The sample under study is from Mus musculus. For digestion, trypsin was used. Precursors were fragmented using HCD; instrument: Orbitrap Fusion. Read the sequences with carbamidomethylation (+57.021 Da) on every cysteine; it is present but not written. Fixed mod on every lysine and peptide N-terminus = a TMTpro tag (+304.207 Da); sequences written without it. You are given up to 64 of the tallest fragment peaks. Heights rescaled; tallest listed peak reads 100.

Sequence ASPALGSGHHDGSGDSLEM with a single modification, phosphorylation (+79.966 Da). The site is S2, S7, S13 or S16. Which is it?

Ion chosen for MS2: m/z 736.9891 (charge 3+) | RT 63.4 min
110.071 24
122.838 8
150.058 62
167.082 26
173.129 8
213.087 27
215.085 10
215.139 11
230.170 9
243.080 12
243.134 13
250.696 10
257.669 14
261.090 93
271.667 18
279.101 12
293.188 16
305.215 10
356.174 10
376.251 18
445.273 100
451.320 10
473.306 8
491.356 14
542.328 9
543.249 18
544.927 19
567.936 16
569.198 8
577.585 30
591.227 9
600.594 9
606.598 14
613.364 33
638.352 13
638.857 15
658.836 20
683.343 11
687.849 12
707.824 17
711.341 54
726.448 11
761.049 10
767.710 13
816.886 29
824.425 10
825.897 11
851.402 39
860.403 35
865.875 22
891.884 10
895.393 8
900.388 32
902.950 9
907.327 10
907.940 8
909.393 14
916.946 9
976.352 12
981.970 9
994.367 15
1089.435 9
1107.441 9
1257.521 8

What is seen for b2 at 543.249, b4 at 711.341 and b5 at 824.425 fits S2 and does not fit S7. The ions b2 at 543.249, b11++ at 707.824 and b4 at 711.341 fit S2 and not S13. A fit to b2 at 543.249, b4 at 711.341 and b15++ at 865.875 is obtained with S2 and not with S16. Answer: S2 (AS[Phospho]PALGSGHHDGSGDSLEM).

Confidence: 99%
Identified fragments:
y1 150.058
y2 279.101
b1 376.251
b2 543.249
b4 711.341
b5 824.425
b11++ 707.824
b15++ 865.875
b16++ 909.393
y2-H2O 261.090
b2-H3PO4 445.273
b3-H3PO4 542.328
b4-H3PO4 613.364
b5-H3PO4 726.448
b11-H3PO4++ 658.836
b15-H3PO4++ 816.886
b16-H3PO4++ 860.403
b16-H2O++ 900.388
b17-H3PO4++ 916.946
a4 683.343
internal LE-CO 215.139
internal LE 243.134
immonium H 110.071
tag ion 305.215